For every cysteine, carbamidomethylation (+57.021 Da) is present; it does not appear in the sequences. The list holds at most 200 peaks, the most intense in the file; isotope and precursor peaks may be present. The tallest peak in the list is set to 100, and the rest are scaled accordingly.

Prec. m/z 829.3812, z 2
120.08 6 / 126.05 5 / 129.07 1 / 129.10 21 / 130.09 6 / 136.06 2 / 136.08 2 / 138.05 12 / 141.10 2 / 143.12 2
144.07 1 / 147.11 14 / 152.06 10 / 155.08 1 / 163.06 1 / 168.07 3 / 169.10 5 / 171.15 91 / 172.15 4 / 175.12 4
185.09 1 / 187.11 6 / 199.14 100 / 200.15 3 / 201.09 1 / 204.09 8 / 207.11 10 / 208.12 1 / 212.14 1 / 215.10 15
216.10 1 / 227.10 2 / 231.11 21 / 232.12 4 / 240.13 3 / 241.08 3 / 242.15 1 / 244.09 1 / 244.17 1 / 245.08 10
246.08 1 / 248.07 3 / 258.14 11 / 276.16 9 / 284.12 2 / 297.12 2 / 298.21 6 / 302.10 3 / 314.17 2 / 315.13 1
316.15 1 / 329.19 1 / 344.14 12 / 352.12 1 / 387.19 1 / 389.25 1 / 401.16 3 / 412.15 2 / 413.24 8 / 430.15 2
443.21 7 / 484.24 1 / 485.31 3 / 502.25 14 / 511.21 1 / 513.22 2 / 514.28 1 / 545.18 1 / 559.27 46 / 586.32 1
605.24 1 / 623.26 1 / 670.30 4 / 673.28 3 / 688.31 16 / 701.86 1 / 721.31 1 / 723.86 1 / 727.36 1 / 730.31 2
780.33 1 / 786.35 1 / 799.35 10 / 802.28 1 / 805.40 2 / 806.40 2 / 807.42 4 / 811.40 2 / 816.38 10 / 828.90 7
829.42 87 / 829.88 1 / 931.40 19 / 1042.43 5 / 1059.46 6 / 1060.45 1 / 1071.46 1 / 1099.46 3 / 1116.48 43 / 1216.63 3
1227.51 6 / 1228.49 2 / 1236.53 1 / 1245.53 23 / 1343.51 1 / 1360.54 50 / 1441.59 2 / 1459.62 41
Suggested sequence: VVVDEGQDQEGPEEK
ID confidence: 99%
Mods: none
Mass error: -0.0 ppm
Matched intensity: 72%
Backbone bonds with an ion: 12 of 14
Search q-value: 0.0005
Taxon: Mus musculus
Precursor neutral mass: 1656.748 Da
Annotation:
y_1-H2O 129.10
y_1-NH3 130.09
y_1 147.11
internal GP 155.08
a_2 171.15
a_2 13C 172.15
internal VD-CO 187.11
b_2 199.14
b_2 13C 200.15
internal VD 215.10
internal QD-CO 216.10
internal PE 227.10
internal QD 244.09
internal DE 245.08
internal DE 13C 246.08
y_2-H2O 258.14
y_2 276.16
internal EGP 284.12
internal EGQ-H2O 297.12
b_3 298.21
internal DEG 302.10
internal VVD 314.17
internal EGQ 315.13
internal VDE 344.14
y_3-H2O 387.19
b_4 413.24
internal DEGQ 430.15
internal VVDE 443.21
y_4-H2O 484.24
y_4 502.25
y_5 559.27
y_11(2+) 623.26
y_6-H2O 670.30
y_6 688.31
y_13-H2O(2+) 721.31
b_7 727.36
y_13(2+) 730.31
y_7-NH3 799.35
y_7 816.38
y_8 931.40
y_9-NH3 1042.43
y_9 1059.46
y_10-NH3 1099.46
y_10 1116.48
y_11-H2O 1227.51
y_11-NH3 1228.49
b_12-NH3 1236.53
y_11 1245.53
y_12 1360.54
y_13 1459.62

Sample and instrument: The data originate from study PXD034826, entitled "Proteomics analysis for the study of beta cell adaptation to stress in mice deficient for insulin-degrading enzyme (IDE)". The sample was taken from Mus musculus. Sample details: strain: NOD; material: pancreatic islets. Proteolysis: trypsin. The peptides were measured on timsTOF. These are deconvoluted peaks, so an ion of higher charge, the precursor included, can appear at its 1+ m/z.